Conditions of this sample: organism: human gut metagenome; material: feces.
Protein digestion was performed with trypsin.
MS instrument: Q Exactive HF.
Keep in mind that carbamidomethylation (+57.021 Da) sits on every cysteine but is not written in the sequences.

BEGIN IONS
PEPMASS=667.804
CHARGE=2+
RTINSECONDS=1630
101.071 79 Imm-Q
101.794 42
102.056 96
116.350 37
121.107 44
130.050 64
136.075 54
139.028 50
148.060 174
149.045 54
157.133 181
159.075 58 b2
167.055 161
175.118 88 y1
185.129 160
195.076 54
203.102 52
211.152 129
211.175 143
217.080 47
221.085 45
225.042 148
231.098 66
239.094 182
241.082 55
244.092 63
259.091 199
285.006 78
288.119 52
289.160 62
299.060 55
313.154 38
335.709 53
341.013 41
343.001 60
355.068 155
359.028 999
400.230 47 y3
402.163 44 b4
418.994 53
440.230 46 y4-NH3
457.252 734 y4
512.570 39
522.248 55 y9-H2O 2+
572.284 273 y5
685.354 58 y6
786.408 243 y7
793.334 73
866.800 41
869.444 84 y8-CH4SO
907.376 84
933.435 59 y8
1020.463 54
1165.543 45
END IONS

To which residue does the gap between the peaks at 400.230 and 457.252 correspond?
The residue matching the gap of 57.022 is glycine (G), residue mass 57.021.

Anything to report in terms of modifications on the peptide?
Yes, it has oxidation on M5.

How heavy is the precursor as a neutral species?
1333.593 Da [(m/z − 1.00728) × 2].

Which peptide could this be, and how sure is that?
TGDQM(ox)TLDGPQR
P(correct): 0.99
Lower-ranked matches: nothing close